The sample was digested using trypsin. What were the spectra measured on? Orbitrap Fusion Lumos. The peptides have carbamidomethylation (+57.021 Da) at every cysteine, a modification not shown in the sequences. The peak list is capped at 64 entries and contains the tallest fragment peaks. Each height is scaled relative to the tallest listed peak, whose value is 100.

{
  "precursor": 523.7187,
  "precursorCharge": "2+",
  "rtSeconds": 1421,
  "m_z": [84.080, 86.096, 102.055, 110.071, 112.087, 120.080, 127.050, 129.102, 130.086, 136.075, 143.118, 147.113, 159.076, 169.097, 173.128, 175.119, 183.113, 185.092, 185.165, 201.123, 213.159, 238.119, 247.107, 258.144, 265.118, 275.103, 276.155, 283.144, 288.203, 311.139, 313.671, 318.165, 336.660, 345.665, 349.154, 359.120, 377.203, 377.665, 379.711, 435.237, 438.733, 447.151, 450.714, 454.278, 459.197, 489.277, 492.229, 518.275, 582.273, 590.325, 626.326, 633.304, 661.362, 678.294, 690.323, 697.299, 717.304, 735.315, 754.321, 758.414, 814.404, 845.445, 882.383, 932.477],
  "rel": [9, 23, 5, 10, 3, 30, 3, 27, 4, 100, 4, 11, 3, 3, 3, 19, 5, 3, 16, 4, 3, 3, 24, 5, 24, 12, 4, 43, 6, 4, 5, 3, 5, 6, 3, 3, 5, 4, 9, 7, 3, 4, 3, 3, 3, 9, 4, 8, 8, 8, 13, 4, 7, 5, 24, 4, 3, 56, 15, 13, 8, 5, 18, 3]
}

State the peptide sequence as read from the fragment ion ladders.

The precursor is at m/z 523.7187, its charge is 2+, and its neutral mass is 1045.423 Da.

The y series goes from the C-terminus, and its starting value is water plus a proton (19.018):
y1 175.119: +156.101 = R
y2 288.203: +113.084 = L/I
y3 435.237: +147.034 = M(+15.99)
y4 582.273: +147.036 = M(+15.99)
y5 697.299: +115.026 = D
y6 754.321: +57.022 = G
What remains between the final y ion and the whole peptide (MH+)? 292.11 = possibly E + Y (order not shown)

So far the sequence reads <gap 292.11>GDM[Oxidation]M[Oxidation]LR, with masses in place of the unread parts. Mass does not tell L from I, so L stands for either.

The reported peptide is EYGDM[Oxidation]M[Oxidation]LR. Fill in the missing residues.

292.11: EY, 292.106 by calculation
Total: 1045.421 Da calculated, 1045.423 Da from the precursor.

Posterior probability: 0.99
Assigned peaks:
ion	m/z
imm Y	136.075
y6-CH4SO	690.323
a2	265.118
imm L/I	86.096
y1	175.119
y6	754.321
b2-H2O	275.103
y4-CH4SO	518.275
y4	582.273
y3	435.237
y2	288.203
y6-CH4SO++	345.665
a1	102.055
y5-CH4SO	633.304
y5	697.299
b4-H2O	447.151
y6++	377.665
y7++	459.197
imm R-NH3	112.087
y5++	349.154
Probably mixed in: YFGGEDTEK, charge 2, m/z 523.23; its peaks: y1 147.113, y2 276.155, b2 311.139, y3 377.203, y4 492.229, y6 678.294, y7 735.315, y8 882.383